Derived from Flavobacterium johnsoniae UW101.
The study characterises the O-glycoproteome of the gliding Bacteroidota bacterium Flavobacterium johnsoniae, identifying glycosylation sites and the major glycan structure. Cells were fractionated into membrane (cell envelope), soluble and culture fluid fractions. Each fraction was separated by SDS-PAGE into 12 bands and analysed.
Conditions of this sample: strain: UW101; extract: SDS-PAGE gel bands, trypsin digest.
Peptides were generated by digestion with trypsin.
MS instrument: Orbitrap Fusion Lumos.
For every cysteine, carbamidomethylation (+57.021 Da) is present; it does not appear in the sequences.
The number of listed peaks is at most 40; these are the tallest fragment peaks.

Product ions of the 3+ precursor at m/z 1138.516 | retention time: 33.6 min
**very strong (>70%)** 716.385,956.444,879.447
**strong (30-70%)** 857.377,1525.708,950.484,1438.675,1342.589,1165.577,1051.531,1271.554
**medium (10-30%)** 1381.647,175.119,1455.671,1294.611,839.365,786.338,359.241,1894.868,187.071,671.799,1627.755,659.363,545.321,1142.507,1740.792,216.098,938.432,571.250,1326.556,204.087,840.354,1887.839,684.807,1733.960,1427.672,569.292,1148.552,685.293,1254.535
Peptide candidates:
#1 STTGSHNTAVGEEALAM(ox)NTSGSENTAYGNWALR: 99%
Modified residues: oxidation on M17
Matched intensity: 93%
Source protein: Trimeric autotransporter adhesin (Fjoh_2050, A5FI90)
Precursor neutral mass: 3412.526 Da
Fragment assignments: y1 = 175.119 | int. GE = 187.071 | int. NT = 216.098 | y3 = 359.241 | y4 = 545.321 | b6 = 571.250 | y5 = 659.363 | b14(2+) = 671.799 | b7 = 685.293 | y6 = 716.385 | b8 = 786.338 | b9-H2O = 839.365 | b9-NH3 = 840.354 | b9 = 857.377 | y7 = 879.447 | b10-H2O = 938.432 | y8 = 950.484 | b10 = 956.444 | y9 = 1051.531 | b12 = 1142.507 | y10-NH3 = 1148.552 | y10 = 1165.577 | b13-NH3 = 1254.535 | b13 = 1271.554 | y11 = 1294.611 | b14 = 1342.589 | y12 = 1381.647 | a15 = 1427.672 | y13 = 1438.675 | b15 = 1455.671 | y14 = 1525.708 | y16 = 1740.792 | y17 = 1887.839 | y18-CH4SO = 1894.868